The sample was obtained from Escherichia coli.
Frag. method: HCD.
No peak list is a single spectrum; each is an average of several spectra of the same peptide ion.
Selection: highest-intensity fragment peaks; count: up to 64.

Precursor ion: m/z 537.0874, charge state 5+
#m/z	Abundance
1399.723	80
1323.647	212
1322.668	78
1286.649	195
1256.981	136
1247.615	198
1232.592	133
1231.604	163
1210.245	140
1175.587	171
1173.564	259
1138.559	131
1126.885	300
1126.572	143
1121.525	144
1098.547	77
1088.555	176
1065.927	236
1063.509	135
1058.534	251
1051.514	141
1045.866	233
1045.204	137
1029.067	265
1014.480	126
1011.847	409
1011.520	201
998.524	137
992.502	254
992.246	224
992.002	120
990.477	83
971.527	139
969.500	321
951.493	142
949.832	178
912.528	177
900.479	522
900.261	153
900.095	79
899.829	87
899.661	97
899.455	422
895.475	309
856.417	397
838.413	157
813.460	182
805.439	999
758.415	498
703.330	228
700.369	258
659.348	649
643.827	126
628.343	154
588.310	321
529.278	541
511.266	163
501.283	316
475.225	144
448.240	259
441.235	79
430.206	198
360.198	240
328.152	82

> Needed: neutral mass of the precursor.
2680.401 Da, i.e. (m/z − 1.00728) × 5.

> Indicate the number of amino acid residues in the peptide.
Residues: 23.

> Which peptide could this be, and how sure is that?
ERLLLSEAC[Carbamidomethyl]PLILDYHVALDNAR
Probability correct: 0.99

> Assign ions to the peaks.
y3 at 360.198, y8²⁺ at 448.240, y4 at 475.225, y5 at 588.310, y11²⁺ at 643.827, y6 at 659.348, y12²⁺ at 700.369, y7 at 758.415, y14²⁺ at 805.439, y8 at 895.475, y9 at 1058.534, y10 at 1173.564, y11 at 1286.649, y12 at 1399.723

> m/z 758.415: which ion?
That peak, m/z 758.415, is y7: the last 7 residues (VALDNAR), charge 1+.